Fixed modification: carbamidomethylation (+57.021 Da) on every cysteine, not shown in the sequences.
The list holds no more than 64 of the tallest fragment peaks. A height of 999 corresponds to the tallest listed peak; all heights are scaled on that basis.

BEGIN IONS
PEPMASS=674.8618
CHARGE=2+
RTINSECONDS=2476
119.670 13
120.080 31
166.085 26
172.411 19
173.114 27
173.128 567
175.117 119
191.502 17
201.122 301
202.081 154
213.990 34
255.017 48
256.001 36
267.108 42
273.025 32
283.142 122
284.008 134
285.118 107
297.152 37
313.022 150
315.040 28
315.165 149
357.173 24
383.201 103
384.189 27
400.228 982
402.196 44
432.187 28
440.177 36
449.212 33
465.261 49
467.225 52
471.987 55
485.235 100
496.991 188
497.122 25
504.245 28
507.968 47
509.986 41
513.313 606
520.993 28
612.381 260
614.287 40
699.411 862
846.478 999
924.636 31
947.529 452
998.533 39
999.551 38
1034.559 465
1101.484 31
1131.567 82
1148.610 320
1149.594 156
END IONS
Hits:
  SLNSTFSVLPQR [0.99]
Modifications: none
Chemical formula: C59H97N17O19
Error: -4.2 ppm
Intensity explained: 79%
Protein: CCR4-NOT transcription complex subunit 4 (CNOT4, O95628)
Location: 464-475
Explained peaks: 175.117 (y1); 400.228 (y3); 513.313 (y4); 612.381 (y5); 699.411 (y6); 846.478 (y7); 947.529 (y8); 1034.559 (y9); 1148.610 (y10); 201.122 (b2); 315.165 (b3); 402.196 (b4); 383.201 (y3-NH3); 465.261 (y8-H2O^2); 1131.567 (y10-NH3); 297.152 (b3-H2O); 384.189 (b4-H2O); 485.235 (b5-H2O); 173.128 (a2); 202.081 (int(NS)); 120.080 (F immonium)

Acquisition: The sample originates from Homo sapiens. Fragmentation mode: HCD.